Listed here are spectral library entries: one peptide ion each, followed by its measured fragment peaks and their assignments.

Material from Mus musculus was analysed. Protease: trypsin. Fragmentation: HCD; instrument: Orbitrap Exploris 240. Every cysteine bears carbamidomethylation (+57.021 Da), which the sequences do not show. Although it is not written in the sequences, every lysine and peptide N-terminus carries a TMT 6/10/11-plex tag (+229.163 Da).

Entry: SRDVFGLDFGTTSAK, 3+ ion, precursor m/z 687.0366
110.070 875
120.079 3071 (immonium F)
136.074 1660
175.116 605
228.105 1393
230.166 4517 (tag ion)
248.177 782
258.673 567
294.664 1431 (b3(2+))
376.270 3660 (y1)
403.733 742
446.242 1239 (b6(2+))
447.306 3018 (y2)
488.785 930
502.783 922 (b7(2+))
509.815 1032
511.293 741
523.309 894
523.812 2847
524.303 773
534.336 3389 (y3)
560.295 10000 (b8(2+))
571.296 1043 (b3-NH3)
591.346 1074
635.383 2864 (y4)
654.886 939
662.339 1943 (b10(2+))
670.361 1550 (b4-NH3)
698.862 569
712.861 695 (b11(2+))
736.430 1423 (y5)
793.448 2024 (y6)
874.450 2039 (b6-NH3)
891.476 840 (b6)
940.515 1682 (y7)
951.491 595
976.562 530
1047.596 561
1102.554 963 (b8-NH3)
1119.577 3513 (b8)
Reliability: 99%

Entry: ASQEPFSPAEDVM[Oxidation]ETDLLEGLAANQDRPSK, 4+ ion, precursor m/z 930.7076
120.079 1913 (immonium F)
136.074 3286
141.100 925 (internal PA-CO)
169.095 1577 (internal PA)
175.116 866
230.166 2178 (tag ion)
283.140 1368
298.135 930 (internal PAE)
358.729 975 (y4(2+))
413.160 3345 (internal PAED)
452.218 1231
500.192 846
516.290 1733 (b3)
560.352 2018 (y3)
572.811 1010 (y8(2+))
608.327 1559 (y9(2+))
617.336 2002 (a4)
645.330 10000 (b4)
664.295 2019
693.377 5415 (y11(2+))
716.450 1621 (y4)
742.381 1016 (b5)
757.897 5449 (y12(2+))
814.439 4482 (y13(2+))
861.454 1805 (a6)
870.980 2898 (y14(2+))
889.446 3972 (b6)
928.492 2729 (y15(2+))
948.481 1871 (a7)
958.469 2269 (b7-H2O)
976.478 6797 (b7)
979.015 2023 (y16(2+))
1043.535 2018 (y17(2+))
1085.053 1948
1144.604 876 (y8)
1215.642 1301 (y9)
1273.602 893 (b10)
1385.751 1262 (y11)
1388.628 2000 (b11)
1514.789 1338 (y12)
Reliability: 99%

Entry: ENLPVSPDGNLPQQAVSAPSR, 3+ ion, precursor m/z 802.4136
115.085 605
175.116 934 (y1)
185.089 724 (internal SP)
198.121 484 (internal PQ-CO)
213.084 1050 (internal PD)
226.115 2051 (internal PQ)
230.166 657 (tag ion)
270.104 790 (internal PDG)
339.125 703
342.172 1217 (y3-NH3)
354.172 1552 (internal PQQ)
356.151 620
359.196 1759 (y3)
384.145 2136 (internal PDGN)
425.208 1049 (internal PQQA)
430.234 1061 (y4)
469.233 593
471.176 877
473.248 3088 (b2)
497.227 959 (internal PDGNL)
517.264 2971 (y5)
558.336 3059 (a3)
584.258 484
586.330 8784 (b3)
616.331 1638 (y6)
683.384 1534 (b4)
687.366 2539 (y7)
754.453 1429 (a5)
782.448 5029 (b5)
798.396 555 (y8-NH3)
815.422 2307 (y8)
841.483 834 (a6)
851.469 1088 (b6-H2O)
869.478 4351 (b6)
926.452 592 (y9-NH3)
943.478 935 (y9)
1023.507 522 (y10-NH3)
1040.530 10000 (y10)
1081.553 598 (b8)
1252.615 1371 (b10)
Reliability: 99%